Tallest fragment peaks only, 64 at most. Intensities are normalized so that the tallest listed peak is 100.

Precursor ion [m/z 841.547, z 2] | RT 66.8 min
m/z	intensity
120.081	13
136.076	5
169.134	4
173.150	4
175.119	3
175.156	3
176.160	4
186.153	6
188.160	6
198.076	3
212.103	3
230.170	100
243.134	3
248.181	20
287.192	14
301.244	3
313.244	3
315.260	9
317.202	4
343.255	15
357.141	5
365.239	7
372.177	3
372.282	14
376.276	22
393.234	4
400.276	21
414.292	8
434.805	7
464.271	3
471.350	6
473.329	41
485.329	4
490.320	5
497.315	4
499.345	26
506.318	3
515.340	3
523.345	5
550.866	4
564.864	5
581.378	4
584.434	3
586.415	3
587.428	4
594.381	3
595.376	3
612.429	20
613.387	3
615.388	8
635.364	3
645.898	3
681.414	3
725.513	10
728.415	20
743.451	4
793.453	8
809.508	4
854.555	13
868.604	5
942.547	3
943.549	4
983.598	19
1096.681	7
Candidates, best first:
#1 (+229.16)-GIVLLEELLPK(+229.16) (confidence 99%)
PTMs: a TMT 6/10/11-plex tag on the N-terminus and a TMT 6/10/11-plex tag on K11; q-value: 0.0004; Protein match: Mitochondrial fission 1 protein (Fis1, P84817); Protein positions: 54-64
Interpreted peaks: y(1) = 376.276, y(2) = 473.329, y(3) = 586.415, b(1) = 287.192, b(2) = 400.276, b(3) = 499.345, b(4) = 612.429, b(5) = 725.513, b(6) = 854.555, b(7) = 983.598, b(8) = 1096.681, a(2) = 372.282, a(3) = 471.350, a(4) = 584.434, internal-LEE = 372.177, cleaved tag = 230.170

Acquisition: The sample under study is from Rattus norvegicus. Sample conditions: material: whole brain. The protease used was trypsin. Instrument used: Orbitrap Fusion. Fragmentation used: HCD.